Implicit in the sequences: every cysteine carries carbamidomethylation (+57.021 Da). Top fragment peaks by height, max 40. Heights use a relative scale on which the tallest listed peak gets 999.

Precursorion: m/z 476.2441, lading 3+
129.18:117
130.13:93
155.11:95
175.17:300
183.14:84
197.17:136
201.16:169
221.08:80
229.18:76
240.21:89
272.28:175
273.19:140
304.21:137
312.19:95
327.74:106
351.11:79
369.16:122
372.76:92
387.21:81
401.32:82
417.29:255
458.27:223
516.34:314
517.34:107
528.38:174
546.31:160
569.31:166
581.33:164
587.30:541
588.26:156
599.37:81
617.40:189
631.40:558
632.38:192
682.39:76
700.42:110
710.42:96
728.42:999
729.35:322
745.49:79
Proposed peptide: KEEAE[-18.0106]IQAELER
Match probability: 40%
Alternatives: KEEAEIQAE[-18.0106]LER 20%; KE[-18.0106]EAEIQAELER 10%; KEE[-18.0106]AEIQAELER 10%
Labelled peaks for the first candidate: y1 = 175.17 | b2-H2O = 240.21 | y2 = 304.21 | b3-H2O = 369.16 | b3 = 387.21 | y3 = 417.29 | b4 = 458.27 | y4 = 546.31 | b5 = 569.31 | y5-H2O = 599.37 | y5 = 617.40 | b6 = 682.39 | y6-NH3 = 728.42 | y6-NH3 13C = 729.35 | y6 = 745.49

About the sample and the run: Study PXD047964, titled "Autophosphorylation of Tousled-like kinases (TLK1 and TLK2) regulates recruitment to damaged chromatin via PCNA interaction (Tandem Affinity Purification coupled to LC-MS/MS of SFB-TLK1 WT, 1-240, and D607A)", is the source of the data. Sample species: Homo sapiens. The sample: strain: HEK293T; material: cells; treatment: tandem affinity purification with SFB-TLK1 bait; extract: streptavidin and S-protein affinity purified complexes. Protein digestion was performed with trypsin. Data were collected on Orbitrap Fusion Lumos. Low-resolution MS/MS; allow 0.5 m/z on fragment masses.